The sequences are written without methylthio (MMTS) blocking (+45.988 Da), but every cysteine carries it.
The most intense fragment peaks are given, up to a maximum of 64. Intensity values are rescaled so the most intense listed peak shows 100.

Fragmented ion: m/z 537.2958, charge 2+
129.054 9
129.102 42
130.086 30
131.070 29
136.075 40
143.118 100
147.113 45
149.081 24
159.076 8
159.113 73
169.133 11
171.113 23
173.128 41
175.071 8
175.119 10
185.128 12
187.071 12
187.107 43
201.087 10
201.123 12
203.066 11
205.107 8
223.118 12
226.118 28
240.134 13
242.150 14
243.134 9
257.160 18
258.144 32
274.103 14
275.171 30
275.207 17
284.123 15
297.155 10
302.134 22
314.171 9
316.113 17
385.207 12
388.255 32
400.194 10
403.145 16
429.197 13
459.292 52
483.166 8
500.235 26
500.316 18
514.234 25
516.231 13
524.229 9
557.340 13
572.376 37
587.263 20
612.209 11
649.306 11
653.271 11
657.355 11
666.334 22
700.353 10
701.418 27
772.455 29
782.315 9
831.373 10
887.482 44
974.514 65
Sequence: VSDAEIALQK
Assignment confidence: 99%
Other contenders: none
Chemical formula: C46H80N12O17; Calculated monoisotopic mass: 1072.5764 Da; Precursor error: +0.6 ppm; Protein: RCK N-terminal domain-containing protein (MARPO_0055s0072, A0A2R6WVD4); Residues: 488-497; Order taken from the database: none
Annotated peaks:
129.054 9 ?
129.102 42 y1-H2O
130.086 30 y1-NH3
131.070 29 ?
136.075 40 ?
143.118 100 ?
147.113 45 y1
149.081 24 ?
159.076 8 internal DA-CO
159.113 73 a2
169.133 11 ?
171.113 23 ?
173.128 41 ?
175.071 8 internal SD-CO
175.119 10 ?
185.128 12 internal IA
187.071 12 internal DA
187.107 43 b2
201.087 10 internal AE
201.123 12 ?
203.066 11 internal SD
205.107 8 ?
223.118 12 ?
226.118 28 ?
240.134 13 ?
242.150 14 internal LQ
243.134 9 internal EI
257.160 18 y2-H2O
258.144 32 y2-NH3
274.103 14 internal SDA
275.171 30 y2
275.207 17 ?
284.123 15 b3-H2O
297.155 10 ?
302.134 22 b3
314.171 9 internal AEI
316.113 17 internal DAE
385.207 12 internal AEIA
388.255 32 y3
400.194 10 ?
403.145 16 internal SDAE
429.197 13 internal DAEI
459.292 52 y4
483.166 8 ?
500.235 26 ?
500.316 18 ?
514.234 25 ?
516.231 13 ?
524.229 9 ?
557.340 13 ?
572.376 37 y5
587.263 20 ?
612.209 11 ?
649.306 11 ?
653.271 11 ?
657.355 11 ?
666.334 22 ?
700.353 10 ?
701.418 27 y6
772.455 29 y7
782.315 9 ?
831.373 10 ?
887.482 44 y8
974.514 65 y9

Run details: Organism of origin: Marchantia polymorpha. The digestion used trypsin. Instrument used: Orbitrap Exploris 480. Fragmentation used: HCD.